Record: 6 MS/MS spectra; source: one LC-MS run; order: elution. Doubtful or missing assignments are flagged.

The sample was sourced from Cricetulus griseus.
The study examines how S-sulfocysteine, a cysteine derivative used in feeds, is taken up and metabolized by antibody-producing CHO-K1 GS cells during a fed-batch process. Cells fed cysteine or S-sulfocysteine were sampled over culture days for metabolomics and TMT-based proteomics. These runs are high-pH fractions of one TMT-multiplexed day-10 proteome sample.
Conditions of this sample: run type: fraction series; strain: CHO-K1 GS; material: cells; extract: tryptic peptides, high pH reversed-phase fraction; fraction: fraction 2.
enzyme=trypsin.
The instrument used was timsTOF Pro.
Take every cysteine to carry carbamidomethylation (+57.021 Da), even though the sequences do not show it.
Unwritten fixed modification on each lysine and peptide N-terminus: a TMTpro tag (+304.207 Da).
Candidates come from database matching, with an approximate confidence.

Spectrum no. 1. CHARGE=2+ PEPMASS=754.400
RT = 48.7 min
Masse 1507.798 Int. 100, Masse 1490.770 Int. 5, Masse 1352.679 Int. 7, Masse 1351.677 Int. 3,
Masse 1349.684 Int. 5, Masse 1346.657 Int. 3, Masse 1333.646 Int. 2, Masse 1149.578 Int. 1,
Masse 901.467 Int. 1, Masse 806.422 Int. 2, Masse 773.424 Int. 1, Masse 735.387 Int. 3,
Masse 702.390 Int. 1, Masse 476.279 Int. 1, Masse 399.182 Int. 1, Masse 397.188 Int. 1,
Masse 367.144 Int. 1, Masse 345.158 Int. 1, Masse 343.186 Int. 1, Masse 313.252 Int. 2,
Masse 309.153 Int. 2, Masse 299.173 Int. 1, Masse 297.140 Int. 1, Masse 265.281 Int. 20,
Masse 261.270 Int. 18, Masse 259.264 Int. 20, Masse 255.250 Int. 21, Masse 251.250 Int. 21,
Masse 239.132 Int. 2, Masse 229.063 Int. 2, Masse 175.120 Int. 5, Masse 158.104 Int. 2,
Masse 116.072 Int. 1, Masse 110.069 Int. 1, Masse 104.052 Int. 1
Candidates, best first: {"GNMQAQQSAIR": "good"}
Peak labels:
Masse 1507.798 Int. 100 <precursor>, Masse 1490.770 Int. 5 <none>, Masse 1352.679 Int. 7 <none>, Masse 1351.677 Int. 3 <none>,
Masse 1349.684 Int. 5 <none>, Masse 1346.657 Int. 3 <none>, Masse 1333.646 Int. 2 <none>, Masse 1149.578 Int. 1 <b8>,
Masse 901.467 Int. 1 <y8>, Masse 806.422 Int. 2 <b5>, Masse 773.424 Int. 1 <y7>, Masse 735.387 Int. 3 <b4>,
Masse 702.390 Int. 1 <y6>, Masse 476.279 Int. 1 <b2>, Masse 399.182 Int. 1 <none>, Masse 397.188 Int. 1 <none>,
Masse 367.144 Int. 1 <none>, Masse 345.158 Int. 1 <none>, Masse 343.186 Int. 1 <y6-NH3(2+)>, Masse 313.252 Int. 2 <none>,
Masse 309.153 Int. 2 <none>, Masse 299.173 Int. 1 <none>, Masse 297.140 Int. 1 <none>, Masse 265.281 Int. 20 <none>,
Masse 261.270 Int. 18 <none>, Masse 259.264 Int. 20 <none>, Masse 255.250 Int. 21 <none>, Masse 251.250 Int. 21 <none>,
Masse 239.132 Int. 2 <none>, Masse 229.063 Int. 2 <none>, Masse 175.120 Int. 5 <y1>, Masse 158.104 Int. 2 <none>,
Masse 116.072 Int. 1 <none>, Masse 110.069 Int. 1 <none>, Masse 104.052 Int. 1 <Imm-M>

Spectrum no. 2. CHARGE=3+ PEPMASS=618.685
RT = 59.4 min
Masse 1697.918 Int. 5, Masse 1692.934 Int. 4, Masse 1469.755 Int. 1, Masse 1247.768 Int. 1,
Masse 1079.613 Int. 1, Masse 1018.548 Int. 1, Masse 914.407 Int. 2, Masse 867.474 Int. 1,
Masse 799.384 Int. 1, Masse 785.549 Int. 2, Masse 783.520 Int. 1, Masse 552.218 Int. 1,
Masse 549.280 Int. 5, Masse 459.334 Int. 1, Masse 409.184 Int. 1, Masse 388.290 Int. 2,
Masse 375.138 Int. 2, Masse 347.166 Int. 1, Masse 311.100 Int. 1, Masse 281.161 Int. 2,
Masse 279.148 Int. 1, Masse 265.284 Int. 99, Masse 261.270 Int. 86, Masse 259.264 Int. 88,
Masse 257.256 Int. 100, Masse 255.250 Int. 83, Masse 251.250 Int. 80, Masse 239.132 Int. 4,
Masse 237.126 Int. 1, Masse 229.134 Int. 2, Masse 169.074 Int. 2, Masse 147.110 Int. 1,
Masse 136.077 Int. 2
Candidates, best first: {"EDYSDKGK": "good"}
Peak labels:
Masse 1697.918 Int. 5 <none>, Masse 1692.934 Int. 4 <none>, Masse 1469.755 Int. 1 <none>, Masse 1247.768 Int. 1 <none>,
Masse 1079.613 Int. 1 <none>, Masse 1018.548 Int. 1 <none>, Masse 914.407 Int. 2 <b5>, Masse 867.474 Int. 1 <none>,
Masse 799.384 Int. 1 <b4>, Masse 785.549 Int. 2 <none>, Masse 783.520 Int. 1 <none>, Masse 552.218 Int. 1 <none>,
Masse 549.280 Int. 5 <b2>, Masse 459.334 Int. 1 <none>, Masse 409.184 Int. 1 <none>, Masse 388.290 Int. 2 <none>,
Masse 375.138 Int. 2 <none>, Masse 347.166 Int. 1 <none>, Masse 311.100 Int. 1 <none>, Masse 281.161 Int. 2 <none>,
Masse 279.148 Int. 1 <none>, Masse 265.284 Int. 99 <none>, Masse 261.270 Int. 86 <none>, Masse 259.264 Int. 88 <none>,
Masse 257.256 Int. 100 <none>, Masse 255.250 Int. 83 <none>, Masse 251.250 Int. 80 <none>, Masse 239.132 Int. 4 <none>,
Masse 237.126 Int. 1 <none>, Masse 229.134 Int. 2 <none>, Masse 169.074 Int. 2 <none>, Masse 147.110 Int. 1 <none>,
Masse 136.077 Int. 2 <Imm-Y>

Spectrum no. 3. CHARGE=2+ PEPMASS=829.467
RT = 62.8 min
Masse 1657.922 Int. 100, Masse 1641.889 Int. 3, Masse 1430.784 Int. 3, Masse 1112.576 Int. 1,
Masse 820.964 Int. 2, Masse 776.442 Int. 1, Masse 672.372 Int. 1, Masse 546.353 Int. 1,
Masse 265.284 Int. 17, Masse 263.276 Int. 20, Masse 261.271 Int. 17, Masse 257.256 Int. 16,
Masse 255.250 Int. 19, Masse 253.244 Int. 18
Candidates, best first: {"QLTESSGEAK": "tentative"}
Peak labels:
Masse 1657.922 Int. 100 <precursor>, Masse 1641.889 Int. 3 <none>, Masse 1430.784 Int. 3 <none>, Masse 1112.576 Int. 1 <y8>,
Masse 820.964 Int. 2 <precursor-NH3(2+)>, Masse 776.442 Int. 1 <b4>, Masse 672.372 Int. 1 <none>, Masse 546.353 Int. 1 <b2>,
Masse 265.284 Int. 17 <none>, Masse 263.276 Int. 20 <none>, Masse 261.271 Int. 17 <none>, Masse 257.256 Int. 16 <none>,
Masse 255.250 Int. 19 <none>, Masse 253.244 Int. 18 <none>

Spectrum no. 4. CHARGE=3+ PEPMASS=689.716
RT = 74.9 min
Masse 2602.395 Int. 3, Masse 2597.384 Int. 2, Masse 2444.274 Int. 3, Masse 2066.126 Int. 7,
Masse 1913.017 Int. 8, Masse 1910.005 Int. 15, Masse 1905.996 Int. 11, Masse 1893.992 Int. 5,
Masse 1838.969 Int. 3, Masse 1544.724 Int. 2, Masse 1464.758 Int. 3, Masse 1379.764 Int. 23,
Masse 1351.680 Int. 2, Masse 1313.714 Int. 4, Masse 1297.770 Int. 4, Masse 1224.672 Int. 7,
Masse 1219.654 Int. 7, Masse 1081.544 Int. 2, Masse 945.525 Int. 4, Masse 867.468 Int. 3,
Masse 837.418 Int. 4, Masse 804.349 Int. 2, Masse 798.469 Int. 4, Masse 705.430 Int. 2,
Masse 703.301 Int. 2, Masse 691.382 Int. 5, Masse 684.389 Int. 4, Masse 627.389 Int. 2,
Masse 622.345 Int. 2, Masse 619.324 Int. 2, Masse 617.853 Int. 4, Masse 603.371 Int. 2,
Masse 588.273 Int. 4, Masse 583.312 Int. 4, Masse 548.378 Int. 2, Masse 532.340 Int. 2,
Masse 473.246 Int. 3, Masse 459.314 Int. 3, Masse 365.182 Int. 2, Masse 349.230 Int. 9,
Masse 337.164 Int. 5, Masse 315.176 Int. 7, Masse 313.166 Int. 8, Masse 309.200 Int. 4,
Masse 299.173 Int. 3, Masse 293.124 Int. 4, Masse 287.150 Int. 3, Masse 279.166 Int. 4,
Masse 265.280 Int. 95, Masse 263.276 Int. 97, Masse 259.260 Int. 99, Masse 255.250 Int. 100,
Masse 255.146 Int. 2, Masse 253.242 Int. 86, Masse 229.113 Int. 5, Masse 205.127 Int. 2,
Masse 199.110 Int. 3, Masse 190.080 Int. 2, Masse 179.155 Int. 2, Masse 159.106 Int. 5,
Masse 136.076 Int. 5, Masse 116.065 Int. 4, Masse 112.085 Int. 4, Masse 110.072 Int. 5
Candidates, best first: {"NIALDKTDDSNPR": "good"}
Peak labels:
Masse 2602.395 Int. 3 <none>, Masse 2597.384 Int. 2 <none>, Masse 2444.274 Int. 3 <none>, Masse 2066.126 Int. 7 <none>,
Masse 1913.017 Int. 8 <none>, Masse 1910.005 Int. 15 <none>, Masse 1905.996 Int. 11 <none>, Masse 1893.992 Int. 5 <none>,
Masse 1838.969 Int. 3 <none>, Masse 1544.724 Int. 2 <none>, Masse 1464.758 Int. 3 <y10>, Masse 1379.764 Int. 23 <none>,
Masse 1351.680 Int. 2 <y9>, Masse 1313.714 Int. 4 <none>, Masse 1297.770 Int. 4 <none>, Masse 1224.672 Int. 7 <none>,
Masse 1219.654 Int. 7 <none>, Masse 1081.544 Int. 2 <none>, Masse 945.525 Int. 4 <none>, Masse 867.468 Int. 3 <none>,
Masse 837.418 Int. 4 <none>, Masse 804.349 Int. 2 <y7>, Masse 798.469 Int. 4 <none>, Masse 705.430 Int. 2 <none>,
Masse 703.301 Int. 2 <y6>, Masse 691.382 Int. 5 <none>, Masse 684.389 Int. 4 <none>, Masse 627.389 Int. 2 <none>,
Masse 622.345 Int. 2 <none>, Masse 619.324 Int. 2 <none>, Masse 617.853 Int. 4 <none>, Masse 603.371 Int. 2 <b3>,
Masse 588.273 Int. 4 <y5>, Masse 583.312 Int. 4 <none>, Masse 548.378 Int. 2 <none>, Masse 532.340 Int. 2 <b2>,
Masse 473.246 Int. 3 <y4>, Masse 459.314 Int. 3 <none>, Masse 365.182 Int. 2 <none>, Masse 349.230 Int. 9 <none>,
Masse 337.164 Int. 5 <none>, Masse 315.176 Int. 7 <none>, Masse 313.166 Int. 8 <none>, Masse 309.200 Int. 4 <none>,
Masse 299.173 Int. 3 <none>, Masse 293.124 Int. 4 <none>, Masse 287.150 Int. 3 <none>, Masse 279.166 Int. 4 <none>,
Masse 265.280 Int. 95 <none>, Masse 263.276 Int. 97 <none>, Masse 259.260 Int. 99 <none>, Masse 255.250 Int. 100 <none>,
Masse 255.146 Int. 2 <y2-NH3>, Masse 253.242 Int. 86 <none>, Masse 229.113 Int. 5 <none>, Masse 205.127 Int. 2 <none>,
Masse 199.110 Int. 3 <none>, Masse 190.080 Int. 2 <none>, Masse 179.155 Int. 2 <none>, Masse 159.106 Int. 5 <none>,
Masse 136.076 Int. 5 <none>, Masse 116.065 Int. 4 <none>, Masse 112.085 Int. 4 <none>, Masse 110.072 Int. 5 <none>

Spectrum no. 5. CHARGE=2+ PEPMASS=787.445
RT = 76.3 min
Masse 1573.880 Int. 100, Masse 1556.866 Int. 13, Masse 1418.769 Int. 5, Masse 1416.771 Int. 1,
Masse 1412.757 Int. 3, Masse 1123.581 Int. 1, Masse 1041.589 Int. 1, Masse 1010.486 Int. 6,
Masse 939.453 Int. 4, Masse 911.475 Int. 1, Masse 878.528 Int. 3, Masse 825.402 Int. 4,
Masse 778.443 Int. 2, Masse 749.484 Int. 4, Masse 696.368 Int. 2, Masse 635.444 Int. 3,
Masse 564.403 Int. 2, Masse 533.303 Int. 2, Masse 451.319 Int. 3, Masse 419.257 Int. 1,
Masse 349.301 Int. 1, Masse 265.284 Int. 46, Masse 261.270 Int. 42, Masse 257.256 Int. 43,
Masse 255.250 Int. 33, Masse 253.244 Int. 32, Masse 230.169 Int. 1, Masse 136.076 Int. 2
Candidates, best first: {"NNYENALK": "good"}
Peak labels:
Masse 1573.880 Int. 100 <precursor>, Masse 1556.866 Int. 13 <none>, Masse 1418.769 Int. 5 <none>, Masse 1416.771 Int. 1 <none>,
Masse 1412.757 Int. 3 <none>, Masse 1123.581 Int. 1 <b7>, Masse 1041.589 Int. 1 <y6>, Masse 1010.486 Int. 6 <b6>,
Masse 939.453 Int. 4 <b5>, Masse 911.475 Int. 1 <none>, Masse 878.528 Int. 3 <y5>, Masse 825.402 Int. 4 <b4>,
Masse 778.443 Int. 2 <precursor-H2O(2+)>, Masse 749.484 Int. 4 <y4>, Masse 696.368 Int. 2 <b3>, Masse 635.444 Int. 3 <y3>,
Masse 564.403 Int. 2 <y2>, Masse 533.303 Int. 2 <b2>, Masse 451.319 Int. 3 <y1>, Masse 419.257 Int. 1 <b1>,
Masse 349.301 Int. 1 <none>, Masse 265.284 Int. 46 <none>, Masse 261.270 Int. 42 <none>, Masse 257.256 Int. 43 <none>,
Masse 255.250 Int. 33 <none>, Masse 253.244 Int. 32 <none>, Masse 230.169 Int. 1 <none>, Masse 136.076 Int. 2 <Imm-Y>

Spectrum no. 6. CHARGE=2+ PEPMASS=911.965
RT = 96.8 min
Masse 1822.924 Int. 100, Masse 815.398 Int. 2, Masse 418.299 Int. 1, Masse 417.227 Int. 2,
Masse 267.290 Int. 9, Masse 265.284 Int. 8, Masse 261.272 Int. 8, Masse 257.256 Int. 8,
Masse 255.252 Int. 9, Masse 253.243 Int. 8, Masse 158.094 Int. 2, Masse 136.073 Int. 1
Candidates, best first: {"LFQAEDSPVDGQGR": "tentative"}
Peak labels:
Masse 1822.924 Int. 100 <precursor>, Masse 815.398 Int. 2 <y8>, Masse 418.299 Int. 1 <b1>, Masse 417.227 Int. 2 <y4>,
Masse 267.290 Int. 9 <none>, Masse 265.284 Int. 8 <none>, Masse 261.272 Int. 8 <none>, Masse 257.256 Int. 8 <none>,
Masse 255.252 Int. 9 <none>, Masse 253.243 Int. 8 <none>, Masse 158.094 Int. 2 <y1-NH3>, Masse 136.073 Int. 1 <none>